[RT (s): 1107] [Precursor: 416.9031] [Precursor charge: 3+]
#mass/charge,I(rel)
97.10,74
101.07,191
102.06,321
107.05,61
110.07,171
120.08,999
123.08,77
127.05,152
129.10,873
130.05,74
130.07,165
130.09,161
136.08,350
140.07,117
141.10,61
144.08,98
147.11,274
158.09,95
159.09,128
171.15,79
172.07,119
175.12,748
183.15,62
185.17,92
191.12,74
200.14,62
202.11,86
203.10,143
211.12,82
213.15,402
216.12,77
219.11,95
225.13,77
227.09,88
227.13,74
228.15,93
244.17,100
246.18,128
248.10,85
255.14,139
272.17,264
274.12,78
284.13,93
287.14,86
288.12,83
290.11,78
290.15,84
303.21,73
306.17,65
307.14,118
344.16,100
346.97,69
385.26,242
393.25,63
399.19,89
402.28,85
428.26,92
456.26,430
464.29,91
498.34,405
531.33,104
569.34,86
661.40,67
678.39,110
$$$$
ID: ARVELSEAFVK
Confidence in the match: 99%
PTMs: none; Formula: C56H93N15O17; Intensity explained: 36%; Protein match: Nitrate ABC transporter, integral membrane subunit (Modular protein) (nrtB, A0A0K2G9T2); Location: 112-122
Annotation: y1 147.11, y2 246.18, y3 393.25, y4 464.29, b2 228.15, b4 456.26, b5 569.34, y1-H2O 129.10, y1-NH3 130.09, b2-NH3 211.12, a4 428.26, internal-SEA 288.12, imm(E) 102.06, imm(F) 120.08

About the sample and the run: Sample from Nitrospira moscoviensis. The sample: strain: M-1; genome: NZ_CP011801.1; material: cells; medium: NOB mineral salts medium with nitrite; setting: membrane bioreactor, steady state; extract: membrane protein fraction (DDM solubilised). The digesting enzyme was trypsin. Note that the instrument was Q Exactive.